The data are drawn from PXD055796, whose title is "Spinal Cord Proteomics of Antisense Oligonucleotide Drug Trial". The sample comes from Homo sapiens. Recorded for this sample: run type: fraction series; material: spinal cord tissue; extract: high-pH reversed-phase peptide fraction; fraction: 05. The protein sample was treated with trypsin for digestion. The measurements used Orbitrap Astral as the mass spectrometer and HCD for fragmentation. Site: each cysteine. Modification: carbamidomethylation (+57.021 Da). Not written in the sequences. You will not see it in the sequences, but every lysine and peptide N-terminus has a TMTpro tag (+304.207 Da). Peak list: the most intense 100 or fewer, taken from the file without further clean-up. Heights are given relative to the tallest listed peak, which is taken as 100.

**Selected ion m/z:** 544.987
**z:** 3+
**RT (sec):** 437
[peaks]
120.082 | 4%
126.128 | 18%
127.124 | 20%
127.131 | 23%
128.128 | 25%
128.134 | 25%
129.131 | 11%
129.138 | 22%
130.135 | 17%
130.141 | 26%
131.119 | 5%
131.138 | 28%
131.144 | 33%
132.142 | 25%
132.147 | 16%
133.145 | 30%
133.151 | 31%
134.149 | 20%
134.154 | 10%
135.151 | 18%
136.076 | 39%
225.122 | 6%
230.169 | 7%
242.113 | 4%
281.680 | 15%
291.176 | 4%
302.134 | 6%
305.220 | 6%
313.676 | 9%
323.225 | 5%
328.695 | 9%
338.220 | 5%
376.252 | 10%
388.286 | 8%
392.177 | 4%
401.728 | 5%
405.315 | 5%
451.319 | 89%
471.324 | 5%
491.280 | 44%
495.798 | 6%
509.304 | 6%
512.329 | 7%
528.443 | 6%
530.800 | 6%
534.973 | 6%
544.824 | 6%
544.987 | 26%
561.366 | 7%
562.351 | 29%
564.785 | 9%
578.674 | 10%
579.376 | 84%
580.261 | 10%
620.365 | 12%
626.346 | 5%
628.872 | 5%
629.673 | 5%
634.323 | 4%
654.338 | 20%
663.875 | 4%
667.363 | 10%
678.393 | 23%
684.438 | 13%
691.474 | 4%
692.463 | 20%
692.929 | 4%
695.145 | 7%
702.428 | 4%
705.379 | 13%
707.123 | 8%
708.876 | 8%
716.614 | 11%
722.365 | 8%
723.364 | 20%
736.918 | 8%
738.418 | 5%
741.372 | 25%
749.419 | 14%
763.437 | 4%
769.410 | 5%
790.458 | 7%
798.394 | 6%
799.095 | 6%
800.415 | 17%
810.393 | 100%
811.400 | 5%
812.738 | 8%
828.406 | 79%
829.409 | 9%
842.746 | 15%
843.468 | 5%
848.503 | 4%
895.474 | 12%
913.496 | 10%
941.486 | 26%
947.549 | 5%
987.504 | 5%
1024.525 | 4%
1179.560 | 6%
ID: ADYSSILQK (very strong)
Mods: only the fixed ones
Elemental formula: C61[13C]14H123N13[15N]4O22
Calculated monoisotopic mass: 1631.9380 Da
Share of listed intensity explained: 71%
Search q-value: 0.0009
Protein's organism: Homo sapiens
Neutral mass: 1631.939 Da
What each peak is: 126.13 tag reporter, 127.12 tag reporter, 127.13 tag reporter, 128.13 tag reporter, 128.13 tag reporter, 129.13 tag reporter, 129.14 tag reporter, 130.14 tag reporter, 130.14 tag reporter, 131.14 tag reporter, 131.14 tag reporter, 132.14 tag reporter, 132.15 tag reporter, 133.15 tag reporter, 133.15 tag reporter, 134.15 tag reporter, 134.15 tag reporter, 135.15 tag reporter, 136.08 immonium Y, 281.68 y2-17^2, 338.22 y3-17^2, 376.25 b1, 451.32 y1, 491.28 b2, 544.99 p^3, 561.37 y2-18, 562.35 y2-17, 579.38 y2, 626.35 a3, 654.34 b3, 692.46 y3, 723.36 b4-18, 741.37 b4, 800.42 a5, 810.39 b5-18, 811.40 b5-18 isotope, 828.41 b5, 829.41 b5 isotope, 913.50 a6, 941.49 b6